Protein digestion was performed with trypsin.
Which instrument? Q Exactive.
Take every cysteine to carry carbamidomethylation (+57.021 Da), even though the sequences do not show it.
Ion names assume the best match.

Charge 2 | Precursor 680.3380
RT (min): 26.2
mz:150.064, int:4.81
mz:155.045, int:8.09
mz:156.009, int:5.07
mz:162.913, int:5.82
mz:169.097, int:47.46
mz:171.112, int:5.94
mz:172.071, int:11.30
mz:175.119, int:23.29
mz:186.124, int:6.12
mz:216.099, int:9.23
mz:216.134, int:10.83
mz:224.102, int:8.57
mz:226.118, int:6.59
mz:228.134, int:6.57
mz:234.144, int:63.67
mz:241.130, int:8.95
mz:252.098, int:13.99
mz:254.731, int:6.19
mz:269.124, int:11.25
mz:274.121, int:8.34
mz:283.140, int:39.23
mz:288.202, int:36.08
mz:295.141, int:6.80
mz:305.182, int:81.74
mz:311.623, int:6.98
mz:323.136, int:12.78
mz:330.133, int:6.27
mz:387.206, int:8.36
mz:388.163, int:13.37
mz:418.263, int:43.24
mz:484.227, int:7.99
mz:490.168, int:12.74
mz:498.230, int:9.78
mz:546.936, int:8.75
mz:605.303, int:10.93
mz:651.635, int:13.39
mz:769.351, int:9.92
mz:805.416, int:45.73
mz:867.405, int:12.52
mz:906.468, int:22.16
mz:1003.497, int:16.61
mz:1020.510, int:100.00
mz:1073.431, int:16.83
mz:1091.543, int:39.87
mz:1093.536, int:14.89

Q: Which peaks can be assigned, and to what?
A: 155.05 b2-NH3, 169.10 internal PA, 172.07 b2, 216.10 internal NT, 216.13 y2-H2O, 234.14 y2, 241.13 a3, 252.10 b3-NH3, 269.12 b3, 274.12 internal CL, 283.14 internal NPA, 305.18 y3, 323.14 b4-NH3, 387.21 internal CLI, 388.16 internal NCL, 418.26 y4, 490.17 internal NTNC, 498.23 internal PANTN, 805.42 y7, 906.47 y8, 1020.51 y9, 1091.54 y10

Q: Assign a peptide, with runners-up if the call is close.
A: GNPANTNCLIASK, secure, 99%

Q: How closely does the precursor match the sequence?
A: The deviation from the calculated m/z of 680.3379 is +0.1 ppm.